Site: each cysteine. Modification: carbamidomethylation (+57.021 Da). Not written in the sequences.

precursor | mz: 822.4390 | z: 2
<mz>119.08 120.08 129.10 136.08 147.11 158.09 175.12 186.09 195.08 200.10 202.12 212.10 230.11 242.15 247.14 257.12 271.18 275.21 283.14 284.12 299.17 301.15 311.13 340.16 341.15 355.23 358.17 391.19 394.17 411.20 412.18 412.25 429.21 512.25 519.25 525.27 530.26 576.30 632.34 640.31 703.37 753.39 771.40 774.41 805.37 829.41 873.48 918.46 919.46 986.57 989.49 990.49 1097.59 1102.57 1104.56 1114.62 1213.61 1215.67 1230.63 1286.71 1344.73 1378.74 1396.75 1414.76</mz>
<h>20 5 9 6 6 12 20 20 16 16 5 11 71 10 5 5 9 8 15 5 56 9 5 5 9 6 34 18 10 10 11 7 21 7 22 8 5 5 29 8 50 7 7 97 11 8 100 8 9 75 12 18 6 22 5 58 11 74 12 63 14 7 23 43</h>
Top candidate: TQQATQLVAALQSER - 0.99
Precursor error: -0.2 ppm | Cleavages seen: 12 of 14 | Protein match: Uncharacterized protein (VDGE_30383, A0A444RJP4) | Residues whose order the peaks leave open: T1-Q2, S13-E14
Fragment matches: 158.09 y_1-NH3, 175.12 y_1, 200.10 internal QA, 202.12 a_2, 212.10 b_2-H2O, 230.11 b_2, 242.15 internal QL, 257.12 internal QQ, 283.14 internal QAT-H2O, 301.15 internal QAT, 340.16 b_3-H2O, 341.15 b_3-NH3, 355.23 internal LVAA, 358.17 b_3, 391.19 y_3, 411.20 b_4-H2O, 412.18 b_4-NH3, 412.25 internal QLVA, 429.21 b_4, 512.25 b_5-H2O, 519.25 y_4, 530.26 b_5, 632.34 y_5, 640.31 b_6-H2O, 703.37 y_6, 753.39 b_7-H2O, 771.40 b_7, 774.41 y_7, 873.48 y_8, 986.57 y_9, 1097.59 y_10-NH3, 1114.62 y_10, 1215.67 y_11, 1286.71 y_12, 1396.75 y_13-H2O, 1414.76 y_13

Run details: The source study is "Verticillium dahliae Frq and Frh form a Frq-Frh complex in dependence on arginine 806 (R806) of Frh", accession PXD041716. The sample under study is from Verticillium dahliae JR2. Mycelia grown 2 days in simulated xylem medium in light; GFP-trap pull-down; chloroform-methanol extraction; trypsin digestion with RapiGest; StageTip cleanup; LC-MS/MS on Q Exactive HF (HCD); MaxQuant/Perseus label-free analysis. Recorded for this sample: strain: JR2; material: mycelium; medium: simulated xylem medium; time: 2 days; extract: GFP pull-down eluate. Digestion protease: trypsin. Spectra were acquired on Q Exactive HF. Fragment peaks have been charge-reduced to 1+ wherever their charge could be determined.